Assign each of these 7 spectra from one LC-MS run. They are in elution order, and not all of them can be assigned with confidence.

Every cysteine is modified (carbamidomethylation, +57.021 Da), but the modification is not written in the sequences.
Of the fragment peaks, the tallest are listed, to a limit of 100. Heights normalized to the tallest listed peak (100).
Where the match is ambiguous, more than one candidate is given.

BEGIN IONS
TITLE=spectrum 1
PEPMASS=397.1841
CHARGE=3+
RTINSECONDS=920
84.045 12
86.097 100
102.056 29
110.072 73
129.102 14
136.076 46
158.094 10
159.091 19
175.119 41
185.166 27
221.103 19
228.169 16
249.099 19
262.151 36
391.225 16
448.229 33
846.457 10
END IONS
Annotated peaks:
* 175.119 = y_1 +R
* 262.151 = y_2 +S
* 448.229 = y_3 +W
* 158.094 = y_1-NH3
* 249.099 = b_2-NH3
* 84.045 = E-H2O immonium
* 102.056 = E immonium
* 110.072 = H immonium
* 136.076 = Y immonium
* 159.091 = W immonium
Best hit: QHPYSEWSR [0.90]

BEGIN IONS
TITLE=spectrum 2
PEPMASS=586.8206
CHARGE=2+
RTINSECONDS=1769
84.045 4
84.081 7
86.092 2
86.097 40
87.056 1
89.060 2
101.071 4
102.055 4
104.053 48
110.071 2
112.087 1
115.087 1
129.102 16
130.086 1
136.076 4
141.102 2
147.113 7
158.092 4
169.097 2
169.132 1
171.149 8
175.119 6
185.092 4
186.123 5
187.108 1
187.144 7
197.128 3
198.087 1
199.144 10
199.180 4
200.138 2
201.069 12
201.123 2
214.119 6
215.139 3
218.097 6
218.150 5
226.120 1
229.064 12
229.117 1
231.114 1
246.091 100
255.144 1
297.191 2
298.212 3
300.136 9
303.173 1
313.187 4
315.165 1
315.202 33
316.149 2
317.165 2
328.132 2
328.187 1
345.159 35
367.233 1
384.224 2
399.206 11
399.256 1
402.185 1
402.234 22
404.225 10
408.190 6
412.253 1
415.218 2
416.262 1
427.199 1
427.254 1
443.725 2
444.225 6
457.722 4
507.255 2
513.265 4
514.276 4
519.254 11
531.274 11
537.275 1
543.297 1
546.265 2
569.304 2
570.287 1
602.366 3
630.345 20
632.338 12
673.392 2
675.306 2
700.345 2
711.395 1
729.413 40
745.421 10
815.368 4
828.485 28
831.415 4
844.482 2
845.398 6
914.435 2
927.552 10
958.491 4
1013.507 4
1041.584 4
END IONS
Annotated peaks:
* 147.113 = y_1 +K
* 218.150 = y_2 +A
* 315.202 = y_3 +P
* 402.234 = y_4 +S
* 531.274 = y_5 +E
* 630.345 = y_6 +V
* 729.413 = y_7 +V
* 828.485 = y_8 +V
* 927.552 = y_9 +V
* 1041.584 = y_10 +N
* 246.091 = b_2 +MN
* 345.159 = b_3 +V
* 444.225 = b_4 +V
* 543.297 = b_5 +V
* 129.102 = y_1-H2O
* 130.086 = y_1-NH3
* 200.138 = y_2-H2O
* 201.123 = y_2-NH3
* 297.191 = y_3-H2O
* 384.224 = y_4-H2O
* 513.265 = y_5-H2O
* 711.395 = y_7-H2O
* 229.064 = b_2-NH3
* 328.132 = b_3-NH3
* 427.199 = b_4-NH3
* 218.097 = a_2
* 317.165 = a_3
* 141.102 = internal-PA-CO
* 169.097 = internal-PA
* 171.149 = internal-VV-CO
* 185.092 = internal-SP
* 186.123 = internal-NV-CO
* 199.144 = internal-VV
* 214.119 = internal-NV
* 229.117 = internal-VE
* 298.212 = internal-VVV
* 313.187 = internal-NVV
* 316.149 = internal-VES
* 328.187 = internal-VVE
* 412.253 = internal-NVVV
* 415.218 = internal-VVES
* 427.254 = internal-VVVE
* 84.045 = E-H2O immonium
* 84.081 = K-NH3 immonium
* 87.056 = N immonium
* 102.055 = E immonium
* 104.053 = M immonium
Best hit: MNVVVVESPAK [0.99]

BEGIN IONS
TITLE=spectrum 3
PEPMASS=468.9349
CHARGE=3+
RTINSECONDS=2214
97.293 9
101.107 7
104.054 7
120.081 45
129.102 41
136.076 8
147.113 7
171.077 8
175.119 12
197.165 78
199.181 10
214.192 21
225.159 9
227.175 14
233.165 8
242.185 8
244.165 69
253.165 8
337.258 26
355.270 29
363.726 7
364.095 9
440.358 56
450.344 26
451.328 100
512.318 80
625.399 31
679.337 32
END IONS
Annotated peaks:
* 147.113 = y_1 +K
* 244.165 = y_2 +P
* 679.337 = y_6
* 512.318 = b_4
* 625.399 = b_5 +I
* 363.726 = b_6^2 +T
* 129.102 = y_1-H2O
* 253.165 = b_2-NH3
* 101.107 = K immonium
* 120.081 = F immonium
Best hit: IRIEITSSNFPK [0.90]

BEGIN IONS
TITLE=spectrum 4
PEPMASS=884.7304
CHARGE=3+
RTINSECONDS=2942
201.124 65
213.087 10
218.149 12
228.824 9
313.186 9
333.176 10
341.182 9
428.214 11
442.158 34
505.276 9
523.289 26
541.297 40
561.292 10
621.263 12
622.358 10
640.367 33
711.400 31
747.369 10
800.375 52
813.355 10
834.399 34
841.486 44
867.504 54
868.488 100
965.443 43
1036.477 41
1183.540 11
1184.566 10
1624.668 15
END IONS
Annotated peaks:
* 218.149 = y_2 +AK
* 333.176 = y_3 +D
* 561.292 = y_5 +EV
* 747.369 = y_6 +W
* 834.399 = y_7 +S
* 965.443 = y_8 +M
* 1036.477 = y_9 +A
* 1183.540 = y_10 +F
* 1624.668 = y_14
* 541.297 = b_5
* 800.375 = b_8 +DGS
* 523.289 = b_5-H2O
* 201.124 = a_2
* 213.087 = internal-PD
* 313.186 = internal-PSK
* 428.214 = internal-PSKD
* 442.158 = internal-PDND
Best hit: DLPSKDGSVEPDNDFAMSWEVDAK [0.90]

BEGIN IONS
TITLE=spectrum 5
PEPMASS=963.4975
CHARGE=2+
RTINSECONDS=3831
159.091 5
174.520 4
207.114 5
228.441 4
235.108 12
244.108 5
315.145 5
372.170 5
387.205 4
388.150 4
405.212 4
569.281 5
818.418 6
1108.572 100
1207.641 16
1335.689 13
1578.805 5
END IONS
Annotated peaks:
* 569.281 = y_5
* 1108.572 = y_10
* 1207.641 = y_11 +V
* 1335.689 = y_12 +Q
* 1578.805 = y_14 +GW
* 235.108 = b_2 +SF
* 405.212 = b_4 +LG
* 818.418 = b_7 +WQV
* 387.205 = b_4-H2O
* 207.114 = a_2
* 244.108 = internal-GW
* 315.145 = internal-WQ
* 159.091 = W immonium
Best hit: SFLGWQVPILTDEAHGR [0.90]

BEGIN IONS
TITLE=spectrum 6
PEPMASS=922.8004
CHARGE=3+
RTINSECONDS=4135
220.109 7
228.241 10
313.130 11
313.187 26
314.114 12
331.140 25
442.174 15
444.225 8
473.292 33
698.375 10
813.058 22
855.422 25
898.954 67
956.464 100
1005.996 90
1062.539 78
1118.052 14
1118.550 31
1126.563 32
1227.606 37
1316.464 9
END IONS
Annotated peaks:
* 898.954 = y_16^2
* 956.464 = y_17^2 +D
* 1005.996 = y_18^2 +V
* 1227.606 = b_12
Best hit: VNAVAPGM(ox)VDTRMIDGFGDM(ox)LGALKR [0.30]; VNAVAPGM(ox)VDTRM(ox)IDGFGDMLGALKR [0.25]
Same sequence; the site is what is uncertain.

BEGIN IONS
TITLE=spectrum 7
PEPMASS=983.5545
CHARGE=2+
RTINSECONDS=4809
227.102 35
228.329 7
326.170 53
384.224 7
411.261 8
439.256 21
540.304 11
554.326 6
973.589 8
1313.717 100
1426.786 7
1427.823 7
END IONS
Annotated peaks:
* 973.589 = y_9
* 1313.717 = y_13
* 1426.786 = y_14 +L
* 540.304 = b_5
* 227.102 = internal-PE
* 326.170 = internal-PEV
* 439.256 = internal-LPEV
Best hit: TLPEVLPGADIFLGLSAPR [0.60]

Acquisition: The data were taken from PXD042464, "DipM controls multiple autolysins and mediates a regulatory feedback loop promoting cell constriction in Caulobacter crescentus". Sample species: Caulobacter vibrioides. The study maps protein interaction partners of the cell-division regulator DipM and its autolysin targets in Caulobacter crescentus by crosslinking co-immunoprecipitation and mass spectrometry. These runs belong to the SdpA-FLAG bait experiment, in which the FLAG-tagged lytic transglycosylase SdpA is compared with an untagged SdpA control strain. Recorded for this sample: strain: NA1000 derivative; material: cells; extract: anti-FLAG co-immunoprecipitation after formaldehyde crosslinking. Digestion protease: trypsin. Which instrument and fragmentation? Q Exactive Plus and HCD.